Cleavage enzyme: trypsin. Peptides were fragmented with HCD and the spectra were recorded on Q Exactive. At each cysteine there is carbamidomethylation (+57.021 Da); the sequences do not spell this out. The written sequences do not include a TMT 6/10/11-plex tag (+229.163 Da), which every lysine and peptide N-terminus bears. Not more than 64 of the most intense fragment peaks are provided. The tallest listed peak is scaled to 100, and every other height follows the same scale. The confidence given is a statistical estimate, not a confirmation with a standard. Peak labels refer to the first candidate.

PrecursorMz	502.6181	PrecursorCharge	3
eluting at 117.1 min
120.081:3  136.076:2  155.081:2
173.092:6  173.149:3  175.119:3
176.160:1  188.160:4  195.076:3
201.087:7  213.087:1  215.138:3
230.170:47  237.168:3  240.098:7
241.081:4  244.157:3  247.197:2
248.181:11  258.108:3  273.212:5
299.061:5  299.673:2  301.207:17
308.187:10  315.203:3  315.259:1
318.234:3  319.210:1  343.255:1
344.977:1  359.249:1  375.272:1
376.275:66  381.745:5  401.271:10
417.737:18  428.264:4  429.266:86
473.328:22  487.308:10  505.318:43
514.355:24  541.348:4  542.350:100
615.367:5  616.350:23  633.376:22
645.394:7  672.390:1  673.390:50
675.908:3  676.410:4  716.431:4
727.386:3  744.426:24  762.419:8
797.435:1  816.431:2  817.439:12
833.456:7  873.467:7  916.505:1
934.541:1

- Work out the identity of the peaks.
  {"internal AE-CO": 173.09, "internal AE": 201.09, "tag ion": 230.17, "internal EQ-H2O": 240.10, "y2-H2O^2+": 244.16, "internal EQ": 258.11, "a1": 273.21, "b1": 301.21, "y3-H2O^2+": 308.19, "y1-NH3": 359.25, "y1": 376.28, "a2": 401.27, "b2": 429.27, "y2-H2O": 487.31, "y2": 505.32, "a3": 514.36, "b3": 542.35, "y3-H2O": 615.37, "y3-NH3": 616.35, "y3": 633.38, "a4": 645.39, "b4": 673.39, "a5": 716.43, "b5": 744.43, "y4": 762.42, "y5-NH3": 816.43, "y5": 833.46, "b6": 873.47}

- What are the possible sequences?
  AQLMAEQEK [very high]